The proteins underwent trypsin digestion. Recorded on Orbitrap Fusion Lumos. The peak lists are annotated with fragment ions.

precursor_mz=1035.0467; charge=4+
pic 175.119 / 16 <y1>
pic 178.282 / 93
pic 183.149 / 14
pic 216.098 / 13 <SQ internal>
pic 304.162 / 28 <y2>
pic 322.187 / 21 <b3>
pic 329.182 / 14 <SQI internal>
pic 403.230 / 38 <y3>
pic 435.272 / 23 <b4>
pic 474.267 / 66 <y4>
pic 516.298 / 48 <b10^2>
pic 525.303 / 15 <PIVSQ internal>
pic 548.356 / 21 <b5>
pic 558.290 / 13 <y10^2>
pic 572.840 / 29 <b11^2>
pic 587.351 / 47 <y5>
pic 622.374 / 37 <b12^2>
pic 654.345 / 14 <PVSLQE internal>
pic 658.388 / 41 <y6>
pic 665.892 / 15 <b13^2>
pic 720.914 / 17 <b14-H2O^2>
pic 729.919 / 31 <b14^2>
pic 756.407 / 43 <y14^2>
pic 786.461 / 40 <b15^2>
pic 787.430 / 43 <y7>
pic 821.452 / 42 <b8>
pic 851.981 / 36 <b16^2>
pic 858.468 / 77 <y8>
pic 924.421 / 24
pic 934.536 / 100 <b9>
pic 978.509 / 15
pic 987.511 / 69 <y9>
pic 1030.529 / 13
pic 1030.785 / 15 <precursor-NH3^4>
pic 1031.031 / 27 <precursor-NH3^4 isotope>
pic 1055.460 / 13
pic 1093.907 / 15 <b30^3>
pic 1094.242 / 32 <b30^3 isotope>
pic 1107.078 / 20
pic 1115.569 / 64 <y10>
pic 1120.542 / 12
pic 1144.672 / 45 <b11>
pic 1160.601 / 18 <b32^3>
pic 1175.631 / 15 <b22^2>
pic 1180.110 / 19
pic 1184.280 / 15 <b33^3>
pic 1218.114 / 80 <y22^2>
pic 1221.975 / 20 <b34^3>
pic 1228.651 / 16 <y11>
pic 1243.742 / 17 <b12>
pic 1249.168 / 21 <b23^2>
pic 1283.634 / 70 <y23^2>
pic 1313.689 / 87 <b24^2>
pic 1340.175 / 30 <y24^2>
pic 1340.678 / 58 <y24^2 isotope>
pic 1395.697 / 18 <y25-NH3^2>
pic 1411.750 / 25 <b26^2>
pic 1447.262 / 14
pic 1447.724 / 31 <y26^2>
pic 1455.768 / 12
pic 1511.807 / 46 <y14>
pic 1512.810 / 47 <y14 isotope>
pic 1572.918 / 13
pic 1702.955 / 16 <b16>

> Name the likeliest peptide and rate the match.
IAHIISADLPIVSQIMPGEHVQFEPVSLQEAEALAVER
Confidence: 99%
Other contenders: none in contention

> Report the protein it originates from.
5-oxoprolinase subunit C (pxpC, Q7WY77), residues 281 to 318.

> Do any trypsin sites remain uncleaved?
Zero missed sites.

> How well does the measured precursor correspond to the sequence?
The mass error is -0.9 ppm, as the calculated m/z is 1035.0477.

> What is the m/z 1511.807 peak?
The peak at m/z 1511.807 belongs to y14, i.e. the last 14 residues (PVSLQEAEALAVER), charge 1+.